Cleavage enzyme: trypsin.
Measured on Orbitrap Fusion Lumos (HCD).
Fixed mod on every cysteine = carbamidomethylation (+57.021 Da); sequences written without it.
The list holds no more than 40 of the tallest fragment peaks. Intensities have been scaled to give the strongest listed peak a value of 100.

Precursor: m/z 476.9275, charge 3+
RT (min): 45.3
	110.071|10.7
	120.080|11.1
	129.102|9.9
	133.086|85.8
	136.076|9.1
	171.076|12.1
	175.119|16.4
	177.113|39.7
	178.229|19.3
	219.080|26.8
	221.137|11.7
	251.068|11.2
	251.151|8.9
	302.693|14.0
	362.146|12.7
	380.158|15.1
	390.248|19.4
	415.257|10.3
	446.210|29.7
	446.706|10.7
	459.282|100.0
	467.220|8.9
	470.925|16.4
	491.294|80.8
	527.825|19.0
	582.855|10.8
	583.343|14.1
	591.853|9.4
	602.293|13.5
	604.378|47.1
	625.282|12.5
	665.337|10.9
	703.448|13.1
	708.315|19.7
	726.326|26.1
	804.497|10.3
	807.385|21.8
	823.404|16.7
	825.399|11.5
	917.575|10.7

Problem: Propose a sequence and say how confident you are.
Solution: DMQHLTVLTSKR, 0.99

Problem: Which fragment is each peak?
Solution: imm H 110.071; y1 175.119; a2 219.080; internal HL 251.151; y5++ 302.693; y3 390.248; internal TVLT 415.257; precursor-H2O+++ 470.925; y4 491.294; y9++ 527.825; y10-H2O++ 582.855; y10-NH3++ 583.343; y10++ 591.853; y5 604.378; b5 625.282; y6 703.448; b6-H2O 708.315; b6 726.326; y7 804.497; b7-H2O 807.385; b7 825.399; y8 917.575

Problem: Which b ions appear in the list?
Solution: b5, b6 and b7.